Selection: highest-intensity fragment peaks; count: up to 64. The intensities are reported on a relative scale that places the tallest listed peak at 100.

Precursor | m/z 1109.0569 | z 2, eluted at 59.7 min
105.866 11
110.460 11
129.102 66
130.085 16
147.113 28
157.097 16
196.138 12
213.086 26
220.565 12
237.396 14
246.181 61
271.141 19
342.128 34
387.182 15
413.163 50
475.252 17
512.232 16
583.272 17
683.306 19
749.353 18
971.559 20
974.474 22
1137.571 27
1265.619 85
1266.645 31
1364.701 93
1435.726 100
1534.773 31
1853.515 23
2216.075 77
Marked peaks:
* 147.113 = y1+ +K
* 246.181 = y2+ +V
* 1137.571 = y12+
* 1364.701 = y15+ +VGA
* 1435.726 = y16+ +A
* 157.097 = b2+ +GV
* 271.141 = b3+ +N
* 683.306 = b7+
* 130.085 = y1-NH3+
* 129.102 = a2+
* 213.086 = internal PD
* 342.128 = internal PDE
* 413.163 = internal PDEA
* 512.232 = internal PDEAV
* 583.272 = internal PDEAVA
Peptide candidates:
#1 GVNPDEAVAVGAATQGGILGGDVK with a sodium ion in place of a proton (+21.982 Da); the site is not settled | 40%
#2 another sequence or form | 60%

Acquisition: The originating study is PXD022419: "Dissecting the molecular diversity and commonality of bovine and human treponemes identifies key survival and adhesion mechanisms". Sample conditions: material: cell pellet. Digested with trypsin. Measurements were performed with Q Exactive as the instrument.